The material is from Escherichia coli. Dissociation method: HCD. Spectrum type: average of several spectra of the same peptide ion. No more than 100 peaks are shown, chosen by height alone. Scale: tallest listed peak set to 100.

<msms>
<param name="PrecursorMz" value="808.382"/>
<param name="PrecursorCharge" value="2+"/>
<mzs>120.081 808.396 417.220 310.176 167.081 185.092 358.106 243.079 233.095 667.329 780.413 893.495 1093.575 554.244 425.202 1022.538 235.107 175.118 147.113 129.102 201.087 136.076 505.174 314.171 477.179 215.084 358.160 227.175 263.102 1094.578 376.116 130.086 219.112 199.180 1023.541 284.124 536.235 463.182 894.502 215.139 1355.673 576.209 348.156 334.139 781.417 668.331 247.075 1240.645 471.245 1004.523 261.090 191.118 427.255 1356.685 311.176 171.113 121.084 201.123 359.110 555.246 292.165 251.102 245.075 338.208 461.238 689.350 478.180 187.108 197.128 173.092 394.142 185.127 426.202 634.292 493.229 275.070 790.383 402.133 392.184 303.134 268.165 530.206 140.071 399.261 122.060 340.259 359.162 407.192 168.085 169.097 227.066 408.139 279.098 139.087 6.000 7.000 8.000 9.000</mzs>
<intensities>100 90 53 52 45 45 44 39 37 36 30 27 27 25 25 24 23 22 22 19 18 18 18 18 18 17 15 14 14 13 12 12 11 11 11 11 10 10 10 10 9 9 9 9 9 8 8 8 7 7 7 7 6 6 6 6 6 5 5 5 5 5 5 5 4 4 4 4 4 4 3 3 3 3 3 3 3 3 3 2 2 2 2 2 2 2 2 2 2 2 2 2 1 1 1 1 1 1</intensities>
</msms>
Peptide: EMDFAELLLEDYK - confident, 99%
Elemental formula: C73H110N14O25S
Order taken from the database: E1-M2
Peak assignments:
ion	m/z
imm(F)	120.08
imm(F) M+1	121.08
y1-H2O	129.10
y1-NH3	130.09
imm(Y)	136.08
y1	147.11
int(AE-CO)	173.09
int(FA-CO)	191.12
int(LL-CO)	199.18
int(AE)	201.09
int(FA)	219.11
int(ED-H2O)	227.07
int(LL)	227.18
a2	233.10
int(DF-CO)	235.11
b2-H2O	243.08
int(ED)	245.08
int(MD)	247.08
int(DY-CO)	251.10
b2	261.09
int(DF)	263.10
int(DY)	279.10
y2-H2O	292.17
y2	310.18
y2 M+1	311.18
int(AEL)	314.17
int(DFA)	334.14
int(LLL)	340.26
int(FAE)	348.16
b3-H2O	358.11
int(LED)	358.16
b3-H2O M+1	359.11
int(LED) M+1	359.16
b3	376.12
int(MDF)	394.14
y3-H2O	407.19
int(EDY)	408.14
y3	425.20
y3 M+1	426.20
int(AELL)	427.26
int(FAEL)	461.24
int(DFAE)	463.18
int(LLED)	471.25
b4-H2O	505.17
y4-H2O	536.24
y4	554.24
y4 M+1	555.25
b5-H2O	576.21
y5	667.33
y5 M+1	668.33
y6	780.41
y6 M+1	781.42
y7	893.50
y7 M+1	894.50
y8-H2O	1004.52
y8	1022.54
y8 M+1	1023.54
y9	1093.58
y9 M+1	1094.58
y10	1240.65
y11	1355.67
y11 M+1	1356.69